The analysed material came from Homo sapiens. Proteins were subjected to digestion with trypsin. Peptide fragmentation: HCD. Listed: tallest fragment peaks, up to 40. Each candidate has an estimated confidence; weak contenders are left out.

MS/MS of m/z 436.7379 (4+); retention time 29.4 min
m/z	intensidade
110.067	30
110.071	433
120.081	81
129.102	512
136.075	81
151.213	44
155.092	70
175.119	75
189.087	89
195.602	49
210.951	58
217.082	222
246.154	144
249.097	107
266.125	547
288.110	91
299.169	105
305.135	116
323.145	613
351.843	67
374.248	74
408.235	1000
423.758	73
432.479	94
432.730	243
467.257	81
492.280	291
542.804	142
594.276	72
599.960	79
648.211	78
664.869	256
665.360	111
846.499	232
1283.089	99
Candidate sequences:
#1 KSEAPFTHKVNMKAR [0.99]
Error: -1.4 ppm | Cleavages seen: 8 of 14 | Protein: Nexilin (NEXN, Q0ZGT2) | Residues: 502-516 | Species: Homo sapiens | Observed mass: 1742.922 Da | Order not fixed by the main ion series: K1-E3, P5-F6, K9-M12
Annotation:
- 175.12: y1
- 246.15: y2
- 374.25: y3
- 846.50: y7
- 423.76: y7++
- 492.28: y8++
- 542.80: y9++
- 664.87: y11++
- 467.26: y12+++
- 432.48: p-NH3++++
- 110.07: immonium H
- 120.08: immonium F